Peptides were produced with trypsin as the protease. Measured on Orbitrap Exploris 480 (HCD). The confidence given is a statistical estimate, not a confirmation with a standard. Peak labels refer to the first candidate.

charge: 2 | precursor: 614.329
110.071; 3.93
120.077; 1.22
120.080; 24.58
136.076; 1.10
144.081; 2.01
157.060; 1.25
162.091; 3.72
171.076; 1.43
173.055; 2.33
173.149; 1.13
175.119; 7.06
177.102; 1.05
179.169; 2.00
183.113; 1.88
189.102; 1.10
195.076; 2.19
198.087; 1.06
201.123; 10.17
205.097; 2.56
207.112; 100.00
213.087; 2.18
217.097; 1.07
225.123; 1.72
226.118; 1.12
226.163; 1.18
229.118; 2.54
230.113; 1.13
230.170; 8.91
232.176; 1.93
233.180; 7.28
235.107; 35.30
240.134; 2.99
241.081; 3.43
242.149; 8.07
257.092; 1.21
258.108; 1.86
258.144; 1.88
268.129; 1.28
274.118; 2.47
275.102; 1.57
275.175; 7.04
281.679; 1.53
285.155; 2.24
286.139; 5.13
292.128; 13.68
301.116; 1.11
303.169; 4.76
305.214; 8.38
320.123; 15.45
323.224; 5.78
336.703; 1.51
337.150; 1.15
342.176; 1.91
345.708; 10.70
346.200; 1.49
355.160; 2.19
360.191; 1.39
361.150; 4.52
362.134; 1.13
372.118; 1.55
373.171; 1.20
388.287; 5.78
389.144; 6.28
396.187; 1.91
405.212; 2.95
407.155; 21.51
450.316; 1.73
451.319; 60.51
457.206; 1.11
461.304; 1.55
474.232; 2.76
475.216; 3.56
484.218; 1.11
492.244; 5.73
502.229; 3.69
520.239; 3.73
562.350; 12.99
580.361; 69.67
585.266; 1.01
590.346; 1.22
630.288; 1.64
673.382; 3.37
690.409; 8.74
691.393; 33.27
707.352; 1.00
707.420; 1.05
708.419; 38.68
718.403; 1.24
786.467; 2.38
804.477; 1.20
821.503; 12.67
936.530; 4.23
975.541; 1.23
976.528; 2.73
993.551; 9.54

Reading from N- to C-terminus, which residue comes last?
Lysine, symbol K.

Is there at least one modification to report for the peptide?
Yes, as follows: a TMTpro tag on K8.

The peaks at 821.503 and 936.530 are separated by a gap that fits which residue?
The spacing comes out at 115.027. That corresponds to aspartate (D), residue mass 115.027.

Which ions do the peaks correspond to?
120.080: immonium F; 173.055: GD internal; 177.102: FG-CO internal; 201.123: DL-CO internal; 205.097: FG internal; 207.112: a2; 217.097: b2-H2O; 229.118: DL internal; 230.113: QE-CO internal; 235.107: b2; 242.149: LQ internal; 258.108: QE internal; 274.118: b3-H2O; 286.139: GDL internal; 292.128: b3; 305.214: whole tag; 320.123: FGD internal; 389.144: b4-H2O; 407.155: b4; 451.319: y1; 492.244: a5; 502.229: b5-H2O; 520.239: b5; 562.350: y2-H2O; 580.361: y2; 630.288: b6-H2O; 690.409: y3-H2O; 691.393: y3-NH3; 708.419: y3; 804.477: y4-NH3; 821.503: y4; 936.530: y5; 975.541: y6-H2O; 976.528: y6-NH3; 993.551: y6

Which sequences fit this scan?
SFGDLQEK[TMTpro], probability 99%